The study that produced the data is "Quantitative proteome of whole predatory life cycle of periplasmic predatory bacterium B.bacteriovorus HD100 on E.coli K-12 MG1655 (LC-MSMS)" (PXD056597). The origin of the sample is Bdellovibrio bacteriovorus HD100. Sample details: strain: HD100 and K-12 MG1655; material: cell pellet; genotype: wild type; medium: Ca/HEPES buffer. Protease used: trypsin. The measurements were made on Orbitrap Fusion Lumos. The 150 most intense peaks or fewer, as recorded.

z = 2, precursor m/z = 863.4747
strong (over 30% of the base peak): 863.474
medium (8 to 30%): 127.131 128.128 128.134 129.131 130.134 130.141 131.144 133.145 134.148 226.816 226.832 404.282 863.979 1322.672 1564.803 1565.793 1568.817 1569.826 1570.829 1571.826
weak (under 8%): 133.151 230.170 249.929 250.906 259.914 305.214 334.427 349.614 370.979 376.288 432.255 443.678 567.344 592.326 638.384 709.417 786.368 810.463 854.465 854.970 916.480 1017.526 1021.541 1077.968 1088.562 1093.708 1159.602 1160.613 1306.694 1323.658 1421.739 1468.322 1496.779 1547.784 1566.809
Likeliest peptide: [TMTpro]-VYAATLNQEGSLR
Reliability: almost certain, 99%
Could also be: none close
Chemical formula: C69[13C]7H125N19[15N]2O24
Organism: Bdellovibrio bacteriovorus
Peaks accounted for: 432.255 = y4, 916.480 = y8, 1017.526 = y9, 1088.562 = y10, 1159.602 = y11, 1322.672 = y12, 404.282 = b1, 567.344 = b2, 638.384 = b3, 709.417 = b4, 810.463 = b5, 786.368 = y7-NH3, 376.288 = a1, 854.465 = p-H2O²⁺, 854.970 = p-NH3²⁺, 863.474 = p²⁺, 305.214 = cleaved tag, 127.131 = tag reporter, 128.128 = tag reporter, 128.134 = tag reporter, 129.131 = tag reporter, 130.134 = tag reporter, 130.141 = tag reporter, 131.144 = tag reporter, 133.145 = tag reporter, 133.151 = tag reporter, 134.148 = tag reporter, 863.979 = p²⁺ M+1, 1160.613 = y11 M+1